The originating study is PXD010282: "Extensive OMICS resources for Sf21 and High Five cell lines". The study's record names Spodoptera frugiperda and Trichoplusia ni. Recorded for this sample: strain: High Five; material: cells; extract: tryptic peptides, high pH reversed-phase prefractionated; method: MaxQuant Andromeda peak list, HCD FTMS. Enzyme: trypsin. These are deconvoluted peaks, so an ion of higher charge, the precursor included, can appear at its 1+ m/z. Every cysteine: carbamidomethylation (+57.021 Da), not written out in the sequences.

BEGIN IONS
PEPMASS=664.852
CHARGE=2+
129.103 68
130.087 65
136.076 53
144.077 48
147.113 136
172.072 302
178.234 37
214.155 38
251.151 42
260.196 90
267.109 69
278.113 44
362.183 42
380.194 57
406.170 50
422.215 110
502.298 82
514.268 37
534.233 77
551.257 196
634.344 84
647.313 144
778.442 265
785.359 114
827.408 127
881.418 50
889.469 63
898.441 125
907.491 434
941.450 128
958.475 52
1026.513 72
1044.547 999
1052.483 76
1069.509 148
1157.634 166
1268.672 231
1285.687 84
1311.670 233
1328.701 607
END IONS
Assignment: (carb)-QIHEIYNQIK (strong)
Elemental formula: C59H93N17O18; Monoisotopic mass: 1327.6884 Da; Bonds covered: 8 of 9; Protein: Succinate dehydrogenase [ubiquinone] flavoprotein subunit, mitochondrial (LOC113493067, A0A7E5VEH7); Residues: 530-539; Order not fixed by the main ion series: I5-Y6
Marked peaks:
147.11 y1
260.20 y2
502.30 y4
778.44 y6
907.49 y7
1044.55 y8
1157.63 y9
172.07 b1
422.22 b3
551.26 b4
827.41 b6
941.45 b7
1069.51 b8
129.10 y1-H2O
130.09 y1-NH3
889.47 y7-H2O
514.27 y8-NH3^2+
534.23 b4-NH3
647.31 b5-NH3
1052.48 b8-NH3
144.08 a1
1328.70 prec
251.15 internal IH
267.11 internal HE
278.11 internal YN
362.18 internal IHE-H2O
380.19 internal IHE
406.17 internal YNQ
136.08 Imm-Y